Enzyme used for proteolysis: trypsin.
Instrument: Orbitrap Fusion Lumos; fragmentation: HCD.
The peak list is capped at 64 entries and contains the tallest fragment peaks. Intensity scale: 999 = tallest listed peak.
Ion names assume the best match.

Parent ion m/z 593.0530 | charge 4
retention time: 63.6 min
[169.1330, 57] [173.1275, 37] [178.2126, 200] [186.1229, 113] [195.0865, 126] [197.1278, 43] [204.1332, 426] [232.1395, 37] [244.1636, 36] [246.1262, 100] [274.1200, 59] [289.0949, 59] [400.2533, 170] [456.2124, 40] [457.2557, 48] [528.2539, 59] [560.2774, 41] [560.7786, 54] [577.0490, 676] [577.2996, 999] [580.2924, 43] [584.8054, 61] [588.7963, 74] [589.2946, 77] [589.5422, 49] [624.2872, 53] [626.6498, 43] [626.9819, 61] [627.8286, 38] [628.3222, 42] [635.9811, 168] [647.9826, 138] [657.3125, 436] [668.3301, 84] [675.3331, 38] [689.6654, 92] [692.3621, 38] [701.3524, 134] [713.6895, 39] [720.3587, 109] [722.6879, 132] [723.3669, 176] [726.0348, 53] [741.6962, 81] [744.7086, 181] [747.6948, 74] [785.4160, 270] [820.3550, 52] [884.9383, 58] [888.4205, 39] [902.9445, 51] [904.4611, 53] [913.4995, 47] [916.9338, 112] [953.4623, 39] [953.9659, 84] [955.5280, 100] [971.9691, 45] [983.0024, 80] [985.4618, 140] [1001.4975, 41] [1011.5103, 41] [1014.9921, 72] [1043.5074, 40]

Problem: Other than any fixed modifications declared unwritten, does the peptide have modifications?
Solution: Yes. To report: oxidation on M9.

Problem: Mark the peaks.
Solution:
| m/z | ion |
|---|---|
| 577.2996 | prec-CH4SO++++ 13C |
| 577.0490 | prec-CH4SO++++ |
| 657.3125 | b16+++ |
| 204.1332 | y2 |
| 744.7086 | y19+++ |
| 400.2533 | y4 |
| 985.4618 | b16++ |
| 722.6879 | b18+++ |
| 195.0865 | b2 |
| 186.1229 | y2-H2O |
| 689.6654 | b17+++ |
| 741.6962 | b19+++ |
| 588.7963 | prec-NH3++++ |
| 528.2539 | b5 |
| 624.2872 | b15+++ |
| 820.3550 | b7 |
| 456.2124 | b11+++ |

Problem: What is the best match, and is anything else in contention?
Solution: HGGLYYESM[Oxidation]RRPYFPVPVGK, 99%

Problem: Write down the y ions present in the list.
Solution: y2, y4 and y19.